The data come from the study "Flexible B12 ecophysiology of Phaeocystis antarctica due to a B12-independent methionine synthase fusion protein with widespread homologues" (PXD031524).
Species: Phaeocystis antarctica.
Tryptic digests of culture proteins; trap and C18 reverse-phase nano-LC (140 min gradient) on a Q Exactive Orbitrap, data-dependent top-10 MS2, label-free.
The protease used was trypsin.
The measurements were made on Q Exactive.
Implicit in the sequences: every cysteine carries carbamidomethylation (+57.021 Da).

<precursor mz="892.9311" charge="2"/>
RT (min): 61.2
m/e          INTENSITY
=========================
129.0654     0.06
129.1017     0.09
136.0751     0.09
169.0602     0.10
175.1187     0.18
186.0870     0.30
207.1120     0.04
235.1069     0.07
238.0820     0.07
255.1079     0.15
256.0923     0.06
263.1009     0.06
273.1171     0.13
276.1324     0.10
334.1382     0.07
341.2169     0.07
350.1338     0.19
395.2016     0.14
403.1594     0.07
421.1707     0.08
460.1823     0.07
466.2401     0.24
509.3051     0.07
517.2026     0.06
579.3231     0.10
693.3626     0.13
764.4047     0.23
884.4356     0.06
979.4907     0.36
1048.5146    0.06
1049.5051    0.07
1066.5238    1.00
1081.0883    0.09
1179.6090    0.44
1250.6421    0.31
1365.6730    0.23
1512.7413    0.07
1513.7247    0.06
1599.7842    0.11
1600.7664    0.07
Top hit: GQSFDALSSQANIAGYR
P(correct): 99%
Modified residues: none
Molecular formula: C76H117N23O27
Error: -0.7 ppm
Bonds covered: 13 of 16
Protein match: proton-translocating NAD(P)(+) transhydrogenase (PANT1444_LOCUS2863, A0A7S0E2C6)
Position in protein: 162-178
Protein's organism: Phaeocystis antarctica
Residues the ladder does not order: G1-Q2, S9-Q10, G15-Y16
What each peak is: int. AG (129.0654) | immonium Y (136.0751) | b(2)-NH3 (169.0602) | y(1) (175.1187) | b(2) (186.0870) | int. SF-CO (207.1120) | int. SF (235.1069) | b(3)-H2O (255.1079) | b(3)-NH3 (256.0923) | int. FD (263.1009) | b(3) (273.1171) | int. FDA (334.1382) | int. SFD (350.1338) | y(3) (395.2016) | b(4)-NH3 (403.1594) | int. SFDA (421.1707) | y(4) (466.2401) | b(5)-H2O (517.2026) | y(5) (579.3231) | y(6) (693.3626) | y(7) (764.4047) | y(9) (979.4907) | y(10)-H2O (1048.5146) | y(10)-NH3 (1049.5051) | y(10) (1066.5238) | y(11) (1179.6090) | y(12) (1250.6421) | y(13) (1365.6730) | y(14) (1512.7413) | y(15) (1599.7842)